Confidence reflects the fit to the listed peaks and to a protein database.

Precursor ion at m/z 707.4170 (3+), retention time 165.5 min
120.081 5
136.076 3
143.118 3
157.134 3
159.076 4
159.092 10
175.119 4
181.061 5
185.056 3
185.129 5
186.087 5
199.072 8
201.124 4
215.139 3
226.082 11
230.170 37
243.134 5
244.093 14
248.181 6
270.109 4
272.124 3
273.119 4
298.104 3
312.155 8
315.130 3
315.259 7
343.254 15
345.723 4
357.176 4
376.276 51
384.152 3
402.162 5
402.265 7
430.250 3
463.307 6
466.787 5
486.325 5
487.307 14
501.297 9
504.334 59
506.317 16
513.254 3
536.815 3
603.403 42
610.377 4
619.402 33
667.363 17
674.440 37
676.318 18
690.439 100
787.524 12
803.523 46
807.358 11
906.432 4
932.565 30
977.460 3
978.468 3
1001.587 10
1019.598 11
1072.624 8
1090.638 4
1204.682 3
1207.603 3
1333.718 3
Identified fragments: 376.276 (y1), 504.334 (y2), 603.403 (y3), 674.440 (y4), 787.524 (y5), 343.254 (b1), 506.317 (b2), 619.402 (b3), 690.439 (b4), 803.523 (b5), 932.565 (b6), 1019.598 (b7), 1090.638 (b8), 1204.682 (b9), 1333.718 (b10), 486.325 (y2-H2O), 487.307 (y2-NH3), 1001.587 (b7-H2O), 1072.624 (b8-H2O), 315.259 (a1), 157.134 (int(LA-CO)), 159.076 (int(SA)), 185.129 (int(LA)), 186.087 (int(AN)), 215.139 (int(IE-CO)), 226.082 (int(NE-H2O)), 243.134 (int(IE)), 244.093 (int(NE)), 273.119 (int(SAN)), 315.130 (int(ANE)), 357.176 (int(NEL)), 402.162 (int(ESAN)), 136.076 (imm. Y), 230.170 (tag ion)
Leading candidate: [+229.1629]-IYLAIESANELAVQK[+229.1629]
Probability: 0.99
Calculated monoisotopic mass: 2119.2295 Da
Share of listed intensity explained: 78%
Bond coverage: 14 of 14
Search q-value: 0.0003
Protein match: Probable ATP-dependent RNA helicase DDX46 (DDX46, Q7L014)
Protein positions: 986-1000
Order not shown by the fragments: none

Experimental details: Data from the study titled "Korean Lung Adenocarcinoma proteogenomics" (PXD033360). Organism(s): Homo sapiens. Conditions of this sample: material: lung tissue; clinical group: never-smoker lung adenocarcinoma without EGFR or ALK alteration; extract: tryptic peptides, high-pH reversed-phase fraction, global proteome; fraction: 10. The digest was prepared with trypsin. Instrument: Q Exactive, HCD.